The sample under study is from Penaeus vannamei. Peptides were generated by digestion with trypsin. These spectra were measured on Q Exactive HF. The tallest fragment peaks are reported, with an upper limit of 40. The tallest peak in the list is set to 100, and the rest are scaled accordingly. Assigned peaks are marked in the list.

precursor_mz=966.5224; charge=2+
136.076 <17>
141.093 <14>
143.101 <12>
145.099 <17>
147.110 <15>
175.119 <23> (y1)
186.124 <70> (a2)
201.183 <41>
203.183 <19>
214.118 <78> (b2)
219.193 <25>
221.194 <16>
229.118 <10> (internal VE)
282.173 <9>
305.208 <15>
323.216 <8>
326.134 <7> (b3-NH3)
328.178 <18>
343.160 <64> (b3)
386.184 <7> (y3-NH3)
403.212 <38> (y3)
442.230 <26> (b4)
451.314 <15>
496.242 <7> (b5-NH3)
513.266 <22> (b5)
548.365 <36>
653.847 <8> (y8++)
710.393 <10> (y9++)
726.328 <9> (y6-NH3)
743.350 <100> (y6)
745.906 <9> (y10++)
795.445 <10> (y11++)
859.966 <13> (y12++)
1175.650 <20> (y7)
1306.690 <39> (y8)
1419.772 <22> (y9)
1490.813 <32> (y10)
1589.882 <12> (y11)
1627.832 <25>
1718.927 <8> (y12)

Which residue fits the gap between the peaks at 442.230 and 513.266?
It works out to 71.036, which fits alanine (A) (residue mass 71.037).

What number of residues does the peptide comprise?
Its length is 14 residues.

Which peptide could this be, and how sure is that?
NVEVAIMK[iTRAQ8plex]PNEPMR [99%]